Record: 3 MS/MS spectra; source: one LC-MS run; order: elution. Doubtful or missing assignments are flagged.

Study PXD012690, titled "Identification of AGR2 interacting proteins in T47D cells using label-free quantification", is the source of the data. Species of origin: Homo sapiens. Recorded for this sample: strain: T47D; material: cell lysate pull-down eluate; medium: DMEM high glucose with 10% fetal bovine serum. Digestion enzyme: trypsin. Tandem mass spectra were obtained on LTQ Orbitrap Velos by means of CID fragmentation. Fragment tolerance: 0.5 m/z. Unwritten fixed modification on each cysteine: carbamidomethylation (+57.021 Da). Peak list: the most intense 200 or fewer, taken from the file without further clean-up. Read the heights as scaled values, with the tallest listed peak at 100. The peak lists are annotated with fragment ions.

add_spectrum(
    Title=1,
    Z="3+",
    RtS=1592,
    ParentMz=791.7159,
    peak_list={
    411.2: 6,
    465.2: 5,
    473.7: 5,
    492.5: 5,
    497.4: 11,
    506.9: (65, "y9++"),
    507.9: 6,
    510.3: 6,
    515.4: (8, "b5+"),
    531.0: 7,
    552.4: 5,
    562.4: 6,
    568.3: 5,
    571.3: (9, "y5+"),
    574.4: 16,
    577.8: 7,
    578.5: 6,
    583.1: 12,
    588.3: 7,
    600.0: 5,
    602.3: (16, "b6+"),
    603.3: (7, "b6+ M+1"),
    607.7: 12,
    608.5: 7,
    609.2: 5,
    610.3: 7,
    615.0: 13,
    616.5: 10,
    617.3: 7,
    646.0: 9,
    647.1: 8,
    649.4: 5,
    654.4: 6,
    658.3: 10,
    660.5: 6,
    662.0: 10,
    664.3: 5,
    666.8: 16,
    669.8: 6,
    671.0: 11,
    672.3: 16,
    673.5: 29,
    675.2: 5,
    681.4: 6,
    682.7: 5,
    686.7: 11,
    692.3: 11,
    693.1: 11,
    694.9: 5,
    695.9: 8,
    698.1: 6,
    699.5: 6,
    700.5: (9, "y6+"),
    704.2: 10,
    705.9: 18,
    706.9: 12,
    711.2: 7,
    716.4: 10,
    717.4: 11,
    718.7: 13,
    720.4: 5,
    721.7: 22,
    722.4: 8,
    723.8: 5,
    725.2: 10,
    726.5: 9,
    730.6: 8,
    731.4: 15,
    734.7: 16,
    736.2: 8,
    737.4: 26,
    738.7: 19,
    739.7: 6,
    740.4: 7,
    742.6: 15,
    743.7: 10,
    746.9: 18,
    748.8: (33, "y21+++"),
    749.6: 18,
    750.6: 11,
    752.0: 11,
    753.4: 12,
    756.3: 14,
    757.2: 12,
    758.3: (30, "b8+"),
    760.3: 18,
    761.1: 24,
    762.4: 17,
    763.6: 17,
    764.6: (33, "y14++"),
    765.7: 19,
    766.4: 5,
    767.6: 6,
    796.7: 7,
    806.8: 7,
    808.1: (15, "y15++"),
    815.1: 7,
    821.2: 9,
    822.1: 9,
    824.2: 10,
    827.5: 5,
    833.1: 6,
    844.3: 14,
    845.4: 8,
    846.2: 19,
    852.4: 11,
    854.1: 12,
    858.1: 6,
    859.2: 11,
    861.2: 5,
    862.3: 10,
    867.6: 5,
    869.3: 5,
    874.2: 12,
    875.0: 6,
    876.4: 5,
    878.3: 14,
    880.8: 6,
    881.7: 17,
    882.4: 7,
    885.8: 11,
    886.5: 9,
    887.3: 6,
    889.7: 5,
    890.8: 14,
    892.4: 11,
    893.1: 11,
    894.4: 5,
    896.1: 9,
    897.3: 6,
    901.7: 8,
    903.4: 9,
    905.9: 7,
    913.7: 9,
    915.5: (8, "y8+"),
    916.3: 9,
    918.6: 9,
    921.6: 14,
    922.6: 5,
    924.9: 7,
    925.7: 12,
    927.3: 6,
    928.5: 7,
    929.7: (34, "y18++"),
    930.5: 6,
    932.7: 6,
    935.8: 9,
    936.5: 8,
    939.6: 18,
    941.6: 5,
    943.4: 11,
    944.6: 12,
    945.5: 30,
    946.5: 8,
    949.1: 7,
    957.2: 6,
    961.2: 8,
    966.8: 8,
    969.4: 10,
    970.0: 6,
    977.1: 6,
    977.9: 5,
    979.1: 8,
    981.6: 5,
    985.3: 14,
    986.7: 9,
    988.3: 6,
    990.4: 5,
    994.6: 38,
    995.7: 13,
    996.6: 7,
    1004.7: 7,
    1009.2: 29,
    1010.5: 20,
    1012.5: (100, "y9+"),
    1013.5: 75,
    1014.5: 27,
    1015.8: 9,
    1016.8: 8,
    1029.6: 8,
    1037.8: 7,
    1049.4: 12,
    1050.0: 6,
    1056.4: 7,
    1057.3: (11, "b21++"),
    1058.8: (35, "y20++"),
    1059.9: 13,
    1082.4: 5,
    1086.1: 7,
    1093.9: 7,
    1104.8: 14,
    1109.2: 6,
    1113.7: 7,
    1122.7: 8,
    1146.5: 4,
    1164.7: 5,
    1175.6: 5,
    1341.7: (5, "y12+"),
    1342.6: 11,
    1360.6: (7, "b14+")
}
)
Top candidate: AGKEESGVSVSNSQPTNESHSIK isolated at M+1 (prob. 0.50) / AGKEESGVSVSNSQPTN[+0.9840]ESHSIK (prob. 0.20) / AGKEESGVSVSNSQ[+0.9840]PTNESHSIK (prob. 0.15) / another sequence or form (prob. 0.15)
Species: Homo sapiens

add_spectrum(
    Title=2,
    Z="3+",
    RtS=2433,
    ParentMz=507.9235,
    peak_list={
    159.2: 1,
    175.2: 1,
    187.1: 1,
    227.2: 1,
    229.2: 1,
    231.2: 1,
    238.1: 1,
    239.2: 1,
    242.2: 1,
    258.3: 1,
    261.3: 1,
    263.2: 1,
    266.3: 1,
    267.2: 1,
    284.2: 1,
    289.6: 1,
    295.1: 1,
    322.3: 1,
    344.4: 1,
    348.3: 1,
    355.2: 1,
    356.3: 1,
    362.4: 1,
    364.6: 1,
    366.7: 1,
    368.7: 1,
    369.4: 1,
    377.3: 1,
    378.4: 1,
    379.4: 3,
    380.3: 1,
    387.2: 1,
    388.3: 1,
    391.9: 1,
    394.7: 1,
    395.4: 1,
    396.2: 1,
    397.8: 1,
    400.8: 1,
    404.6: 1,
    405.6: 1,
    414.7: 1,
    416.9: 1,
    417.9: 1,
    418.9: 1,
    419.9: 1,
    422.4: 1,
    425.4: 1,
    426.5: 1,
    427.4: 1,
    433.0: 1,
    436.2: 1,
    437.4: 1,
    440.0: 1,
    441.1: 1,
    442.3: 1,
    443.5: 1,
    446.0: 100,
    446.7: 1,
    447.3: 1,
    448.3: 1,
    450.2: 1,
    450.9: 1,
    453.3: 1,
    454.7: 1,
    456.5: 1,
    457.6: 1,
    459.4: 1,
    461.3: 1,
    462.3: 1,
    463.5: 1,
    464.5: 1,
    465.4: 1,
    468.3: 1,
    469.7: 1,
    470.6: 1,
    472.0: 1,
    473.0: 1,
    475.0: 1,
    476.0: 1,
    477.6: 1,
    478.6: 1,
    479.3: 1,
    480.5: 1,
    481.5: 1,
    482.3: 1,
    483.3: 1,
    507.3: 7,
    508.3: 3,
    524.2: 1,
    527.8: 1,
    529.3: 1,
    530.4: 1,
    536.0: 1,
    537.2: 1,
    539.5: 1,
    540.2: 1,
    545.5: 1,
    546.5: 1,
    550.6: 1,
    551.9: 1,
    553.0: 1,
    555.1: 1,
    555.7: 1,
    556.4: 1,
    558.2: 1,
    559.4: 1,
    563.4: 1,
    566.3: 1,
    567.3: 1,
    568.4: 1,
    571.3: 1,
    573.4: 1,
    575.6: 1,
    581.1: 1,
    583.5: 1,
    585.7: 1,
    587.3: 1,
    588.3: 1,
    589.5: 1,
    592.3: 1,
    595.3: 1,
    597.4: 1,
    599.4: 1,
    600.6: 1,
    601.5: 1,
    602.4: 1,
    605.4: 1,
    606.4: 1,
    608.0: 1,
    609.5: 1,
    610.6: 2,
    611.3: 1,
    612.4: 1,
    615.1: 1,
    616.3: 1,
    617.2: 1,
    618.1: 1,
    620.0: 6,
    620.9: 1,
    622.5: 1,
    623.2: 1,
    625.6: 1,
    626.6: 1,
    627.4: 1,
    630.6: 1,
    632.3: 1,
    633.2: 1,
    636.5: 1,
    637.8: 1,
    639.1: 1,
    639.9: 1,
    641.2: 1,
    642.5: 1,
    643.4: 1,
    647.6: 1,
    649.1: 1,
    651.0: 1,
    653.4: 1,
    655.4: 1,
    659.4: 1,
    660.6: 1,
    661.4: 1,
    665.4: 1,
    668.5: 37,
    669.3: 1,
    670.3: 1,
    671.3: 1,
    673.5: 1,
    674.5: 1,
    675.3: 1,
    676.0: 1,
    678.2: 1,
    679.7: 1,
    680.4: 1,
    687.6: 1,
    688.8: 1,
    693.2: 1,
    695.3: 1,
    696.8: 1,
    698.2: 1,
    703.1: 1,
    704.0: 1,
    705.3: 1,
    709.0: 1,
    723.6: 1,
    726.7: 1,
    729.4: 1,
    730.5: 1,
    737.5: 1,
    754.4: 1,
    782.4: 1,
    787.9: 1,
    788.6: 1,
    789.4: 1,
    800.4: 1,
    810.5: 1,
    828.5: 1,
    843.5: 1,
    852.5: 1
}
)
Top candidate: unassigned

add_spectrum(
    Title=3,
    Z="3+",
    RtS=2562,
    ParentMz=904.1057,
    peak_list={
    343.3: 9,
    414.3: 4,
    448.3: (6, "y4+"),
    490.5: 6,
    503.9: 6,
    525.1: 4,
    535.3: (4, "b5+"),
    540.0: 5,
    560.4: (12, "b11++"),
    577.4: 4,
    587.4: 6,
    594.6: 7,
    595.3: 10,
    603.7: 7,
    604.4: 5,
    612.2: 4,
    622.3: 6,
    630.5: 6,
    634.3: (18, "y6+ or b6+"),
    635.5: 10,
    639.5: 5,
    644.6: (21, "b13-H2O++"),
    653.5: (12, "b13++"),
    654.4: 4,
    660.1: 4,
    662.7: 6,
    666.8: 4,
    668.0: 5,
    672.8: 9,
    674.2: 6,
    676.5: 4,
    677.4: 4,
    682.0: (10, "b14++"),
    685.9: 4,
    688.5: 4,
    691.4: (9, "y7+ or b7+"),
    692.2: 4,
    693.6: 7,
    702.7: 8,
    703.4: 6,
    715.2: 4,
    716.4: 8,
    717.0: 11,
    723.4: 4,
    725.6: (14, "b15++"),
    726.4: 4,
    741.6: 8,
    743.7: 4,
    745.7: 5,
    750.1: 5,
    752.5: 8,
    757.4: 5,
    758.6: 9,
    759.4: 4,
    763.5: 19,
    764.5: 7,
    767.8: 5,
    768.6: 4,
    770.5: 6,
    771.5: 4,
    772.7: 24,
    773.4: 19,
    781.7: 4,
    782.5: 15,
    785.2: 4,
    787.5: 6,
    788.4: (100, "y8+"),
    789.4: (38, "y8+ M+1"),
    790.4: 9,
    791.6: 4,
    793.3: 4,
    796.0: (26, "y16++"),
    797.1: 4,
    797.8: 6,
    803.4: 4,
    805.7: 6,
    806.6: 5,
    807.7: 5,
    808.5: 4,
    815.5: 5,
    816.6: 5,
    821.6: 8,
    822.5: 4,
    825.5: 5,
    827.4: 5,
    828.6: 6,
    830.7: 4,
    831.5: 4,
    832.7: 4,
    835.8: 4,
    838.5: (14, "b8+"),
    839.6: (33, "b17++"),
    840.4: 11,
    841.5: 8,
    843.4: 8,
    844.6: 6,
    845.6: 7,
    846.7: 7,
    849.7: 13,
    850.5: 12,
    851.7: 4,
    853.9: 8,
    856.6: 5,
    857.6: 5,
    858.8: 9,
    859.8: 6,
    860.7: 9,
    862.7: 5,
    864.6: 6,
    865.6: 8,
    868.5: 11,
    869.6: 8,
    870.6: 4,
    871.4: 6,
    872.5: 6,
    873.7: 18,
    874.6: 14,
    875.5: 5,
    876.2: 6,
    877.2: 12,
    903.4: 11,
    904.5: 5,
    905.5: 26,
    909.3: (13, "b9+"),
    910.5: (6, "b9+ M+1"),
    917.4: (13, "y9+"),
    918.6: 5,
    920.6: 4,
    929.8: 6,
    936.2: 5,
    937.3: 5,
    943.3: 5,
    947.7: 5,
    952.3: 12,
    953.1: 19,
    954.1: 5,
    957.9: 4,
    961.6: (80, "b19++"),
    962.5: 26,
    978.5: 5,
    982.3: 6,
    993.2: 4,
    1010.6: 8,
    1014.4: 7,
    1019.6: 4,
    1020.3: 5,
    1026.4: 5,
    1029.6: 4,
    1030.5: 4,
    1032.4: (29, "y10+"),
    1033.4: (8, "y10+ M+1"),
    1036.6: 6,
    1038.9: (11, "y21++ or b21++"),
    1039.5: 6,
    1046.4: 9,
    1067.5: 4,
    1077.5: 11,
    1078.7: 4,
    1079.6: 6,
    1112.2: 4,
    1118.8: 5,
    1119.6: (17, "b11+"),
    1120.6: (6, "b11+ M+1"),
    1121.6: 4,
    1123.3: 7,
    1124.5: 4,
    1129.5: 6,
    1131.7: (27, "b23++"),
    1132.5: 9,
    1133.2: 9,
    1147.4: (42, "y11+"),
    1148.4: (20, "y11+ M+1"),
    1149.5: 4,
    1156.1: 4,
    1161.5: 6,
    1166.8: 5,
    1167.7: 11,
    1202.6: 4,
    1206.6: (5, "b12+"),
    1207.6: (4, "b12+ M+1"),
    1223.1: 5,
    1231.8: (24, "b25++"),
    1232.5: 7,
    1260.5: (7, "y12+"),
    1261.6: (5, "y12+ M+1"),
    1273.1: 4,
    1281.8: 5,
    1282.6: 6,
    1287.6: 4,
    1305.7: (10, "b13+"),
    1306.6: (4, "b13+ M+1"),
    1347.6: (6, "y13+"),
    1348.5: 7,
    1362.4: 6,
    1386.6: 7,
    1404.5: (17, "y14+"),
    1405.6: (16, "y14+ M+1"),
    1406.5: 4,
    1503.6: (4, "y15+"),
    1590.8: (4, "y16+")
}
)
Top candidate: LGQHVVGM[+15.9949]APLSVGSLDDEPGGEAETK isolated at M+1 (prob. 0.90)
Formula: C114H185N31O43S; Species: Homo sapiens